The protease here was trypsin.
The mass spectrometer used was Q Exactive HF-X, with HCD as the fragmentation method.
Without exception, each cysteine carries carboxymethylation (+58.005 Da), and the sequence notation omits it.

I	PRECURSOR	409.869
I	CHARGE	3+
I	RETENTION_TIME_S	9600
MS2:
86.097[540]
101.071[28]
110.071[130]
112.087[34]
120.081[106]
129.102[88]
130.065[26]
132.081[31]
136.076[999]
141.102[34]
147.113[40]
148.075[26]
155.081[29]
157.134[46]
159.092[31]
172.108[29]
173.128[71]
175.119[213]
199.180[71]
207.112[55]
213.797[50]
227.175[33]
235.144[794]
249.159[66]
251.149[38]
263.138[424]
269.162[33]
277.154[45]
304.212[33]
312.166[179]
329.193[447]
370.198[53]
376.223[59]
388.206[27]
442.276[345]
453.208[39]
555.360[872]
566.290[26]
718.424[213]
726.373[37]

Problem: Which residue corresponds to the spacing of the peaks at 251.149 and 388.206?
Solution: Subtraction gives 137.057, which matches the residue mass of histidine (H) (137.059).

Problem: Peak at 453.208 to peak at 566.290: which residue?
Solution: A difference of 113.082 is observed; it matches leucine or isoleucine (L/I), residue mass 113.084.

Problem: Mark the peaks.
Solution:
| m/z | ion |
|---|---|
| 175.119 | y1 +R |
| 453.208 | y3 +YD |
| 566.290 | y4 +I |
| 251.149 | b2 +HL |
| 388.206 | b3 +H |
| 370.198 | b3-H2O |
| 86.097 | Imm-L/I |
| 110.071 | Imm-H |
| 112.087 | Imm-R-NH3 |
| 136.076 | Imm-Y |

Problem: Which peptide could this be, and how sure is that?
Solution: HLHLCIYDR (secure)

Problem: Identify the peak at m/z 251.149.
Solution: m/z: 251.149 | Ion: b2 | Description: the first 2 residues (HL), charge 1+

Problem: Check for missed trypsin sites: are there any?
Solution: Zero missed sites.